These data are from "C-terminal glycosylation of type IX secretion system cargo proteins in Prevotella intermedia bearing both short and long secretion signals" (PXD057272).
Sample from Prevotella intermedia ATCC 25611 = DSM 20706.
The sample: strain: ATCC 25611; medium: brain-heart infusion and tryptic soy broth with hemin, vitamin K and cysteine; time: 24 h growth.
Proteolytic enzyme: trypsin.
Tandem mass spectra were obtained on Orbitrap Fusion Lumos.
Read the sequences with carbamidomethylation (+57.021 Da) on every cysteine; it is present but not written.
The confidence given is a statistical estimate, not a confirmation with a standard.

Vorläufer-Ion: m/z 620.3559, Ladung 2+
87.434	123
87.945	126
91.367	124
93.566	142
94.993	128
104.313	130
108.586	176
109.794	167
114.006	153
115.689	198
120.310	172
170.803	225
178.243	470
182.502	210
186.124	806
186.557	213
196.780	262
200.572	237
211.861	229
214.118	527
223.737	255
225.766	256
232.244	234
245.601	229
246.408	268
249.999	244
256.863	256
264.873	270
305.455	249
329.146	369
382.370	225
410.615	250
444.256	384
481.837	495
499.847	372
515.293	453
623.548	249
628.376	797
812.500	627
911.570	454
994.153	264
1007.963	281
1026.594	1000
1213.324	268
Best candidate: NVDVAILAAPTR
How sure: almost certain
Next best: none
PTMs: none
Chemical formula: C54H94N16O17
Theoretical neutral mass: 1238.6983 Da
Error: -0.8 ppm
Cleavages seen: 6 of 11
Observed mass: 1238.697 Da
Interpreted peaks: 444.256 (y4), 515.293 (y5), 628.376 (y6), 812.500 (y8), 911.570 (y9), 1026.594 (y10), 214.118 (b2), 329.146 (b3), 186.124 (a2)